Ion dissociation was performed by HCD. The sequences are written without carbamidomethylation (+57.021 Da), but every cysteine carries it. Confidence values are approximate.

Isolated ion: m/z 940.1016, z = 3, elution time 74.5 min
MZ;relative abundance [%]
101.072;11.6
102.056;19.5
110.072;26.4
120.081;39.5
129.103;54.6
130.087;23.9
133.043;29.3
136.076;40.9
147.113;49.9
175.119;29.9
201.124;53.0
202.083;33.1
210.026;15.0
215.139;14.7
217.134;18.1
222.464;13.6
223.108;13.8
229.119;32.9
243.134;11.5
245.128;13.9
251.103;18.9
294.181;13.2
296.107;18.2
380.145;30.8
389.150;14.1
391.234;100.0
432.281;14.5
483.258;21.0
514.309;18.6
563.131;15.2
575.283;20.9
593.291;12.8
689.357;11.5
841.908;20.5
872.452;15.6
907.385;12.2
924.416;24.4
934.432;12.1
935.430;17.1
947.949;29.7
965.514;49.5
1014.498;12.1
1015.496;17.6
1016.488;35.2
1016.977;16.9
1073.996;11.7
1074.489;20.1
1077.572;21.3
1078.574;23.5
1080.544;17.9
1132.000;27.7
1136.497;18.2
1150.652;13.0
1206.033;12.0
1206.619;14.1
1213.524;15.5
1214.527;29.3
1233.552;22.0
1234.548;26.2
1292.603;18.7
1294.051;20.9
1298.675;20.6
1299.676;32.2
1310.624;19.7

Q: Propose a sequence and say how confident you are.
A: SNNTQELHPDPFQTEDPFKSDPFK
Confidence: 0.99

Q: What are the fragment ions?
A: {"y(1) +K": 147.113, "y(2) +F": 294.181, "y(3) +P": 391.234, "y(5) +SD": 593.291, "y(8) +PFK": 965.514, "y(8)(2+)": 483.258, "y(9) +D": 1080.544, "y(11) +TE": 1310.624, "y(14)(2+) +PFQ": 841.908, "y(16)(2+) +PD": 947.949, "y(17)(2+) +H": 1016.488, "b(2) +SN": 202.083, "b(8)": 924.416, "b(10) +PD": 1136.497, "b(11) +P": 1233.552, "b(21)(2+)": 1214.527, "y(1)-H2O": 129.103, "y(1)-NH3": 130.087, "y(5)-H2O": 575.283, "b(8)-NH3": 907.385, "b(21)-NH3(2+)": 1206.033, "precursor-NH3(3+)": 934.432, "internal EL-CO": 215.139, "internal PF-CO": 217.134, "internal EL": 243.134, "internal PF": 245.128, "immonium Q": 101.072, "immonium E": 102.056, "immonium H": 110.072, "immonium F": 120.081, "b(11) M+1": 1234.548}

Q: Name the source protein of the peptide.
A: Epidermal growth factor receptor substrate 15-like 1 (EPS15L1, Q9UBC2), residues 609 to 632.

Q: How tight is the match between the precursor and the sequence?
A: With a calculated m/z of 940.1033, the error comes to -1.9 ppm.

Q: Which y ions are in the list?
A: y1, y2, y3, y5, y8, y9, y11, y14, y16 and y17.

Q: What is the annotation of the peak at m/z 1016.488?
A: The identity of the m/z 1016.488 peak is y(17)(2+): the last 17 residues (HPDPFQTEDPFKSDPFK), charge 2+.